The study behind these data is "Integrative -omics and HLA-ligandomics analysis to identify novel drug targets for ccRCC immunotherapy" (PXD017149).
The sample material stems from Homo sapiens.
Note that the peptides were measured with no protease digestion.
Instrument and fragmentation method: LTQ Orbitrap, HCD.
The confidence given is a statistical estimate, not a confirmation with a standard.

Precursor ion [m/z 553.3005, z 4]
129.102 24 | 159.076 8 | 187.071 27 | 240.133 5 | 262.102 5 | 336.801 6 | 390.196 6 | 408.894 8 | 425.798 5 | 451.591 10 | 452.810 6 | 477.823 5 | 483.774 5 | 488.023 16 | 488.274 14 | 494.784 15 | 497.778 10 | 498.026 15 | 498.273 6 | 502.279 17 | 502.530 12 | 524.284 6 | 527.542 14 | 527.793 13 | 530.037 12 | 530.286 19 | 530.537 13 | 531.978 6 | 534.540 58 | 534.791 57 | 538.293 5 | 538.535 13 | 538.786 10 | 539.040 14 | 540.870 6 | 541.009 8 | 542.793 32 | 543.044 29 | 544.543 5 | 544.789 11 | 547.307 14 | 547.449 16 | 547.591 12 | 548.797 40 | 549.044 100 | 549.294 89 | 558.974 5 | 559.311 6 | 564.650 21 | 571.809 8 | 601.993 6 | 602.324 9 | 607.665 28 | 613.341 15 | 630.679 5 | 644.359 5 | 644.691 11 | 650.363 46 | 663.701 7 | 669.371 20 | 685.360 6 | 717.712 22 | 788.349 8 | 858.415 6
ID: RPPRERRFEKPLEEKGEG (very likely, 90%)
Modified residues: none; Precursor error: +0.6 ppm; Backbone bonds with an ion: 7 of 17; Protein match: SERPINE1 mRNA-binding protein 1 (SERBP1, Q8NC51); Residues: 131-148; Species: Homo sapiens; Observed mass: 2209.173 Da
What each peak is:
187.071: y2-H2O
262.102: y3
390.196: y4
408.894: b9(3+)
451.591: b10(3+)
548.797: prec-H2O(4+)
549.044: prec-NH3(4+)
549.294: prec-NH3(4+) isotope
564.650: b13(3+)
607.665: b14(3+)
650.363: b15(3+)
669.371: b16(3+)
685.360: y17(3+)
858.415: y8